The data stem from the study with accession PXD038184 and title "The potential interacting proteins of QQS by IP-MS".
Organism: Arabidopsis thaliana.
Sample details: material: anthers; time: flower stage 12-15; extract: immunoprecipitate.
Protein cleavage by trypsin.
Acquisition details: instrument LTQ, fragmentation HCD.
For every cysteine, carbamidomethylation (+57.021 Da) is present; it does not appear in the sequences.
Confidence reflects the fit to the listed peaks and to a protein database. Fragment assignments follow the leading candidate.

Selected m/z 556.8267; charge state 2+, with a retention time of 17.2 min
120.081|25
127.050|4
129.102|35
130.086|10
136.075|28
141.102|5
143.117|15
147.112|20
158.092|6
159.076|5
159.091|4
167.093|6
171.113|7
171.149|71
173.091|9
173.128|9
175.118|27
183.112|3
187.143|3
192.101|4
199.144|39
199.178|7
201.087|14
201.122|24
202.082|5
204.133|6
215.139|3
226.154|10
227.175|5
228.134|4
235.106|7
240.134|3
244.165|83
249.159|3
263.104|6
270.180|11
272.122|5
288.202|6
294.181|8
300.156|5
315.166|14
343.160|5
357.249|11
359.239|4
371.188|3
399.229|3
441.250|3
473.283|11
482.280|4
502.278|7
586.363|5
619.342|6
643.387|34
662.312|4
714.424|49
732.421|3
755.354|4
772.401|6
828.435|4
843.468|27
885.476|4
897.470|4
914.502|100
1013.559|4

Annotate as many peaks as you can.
[(175.118, "y1+ +R"), (288.202, "y2+ +I"), (359.239, "y3+ +A"), (473.283, "y4+ +N"), (586.363, "y5+ +I"), (643.387, "y6+ +G"), (714.424, "y7+ +A"), (843.468, "y8+ +E"), (914.502, "y9+ +A"), (1013.559, "y10+ +V"), (199.144, "b2+ +VV"), (270.180, "b3+ +A"), (158.092, "y1-NH3+"), (897.470, "y9-NH3+"), (171.149, "a2+"), (143.117, "internal-VA-CO"), (171.113, "internal-VA"), (173.091, "internal-AE-CO"), (201.087, "internal-AE"), (228.134, "internal-IN"), (272.122, "internal-AEA"), (300.156, "internal-VAE")]

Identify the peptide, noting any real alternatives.
- VVAEAGINAIR (99%)

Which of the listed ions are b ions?
b2 and b3.

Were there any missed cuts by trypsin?
Zero missed sites.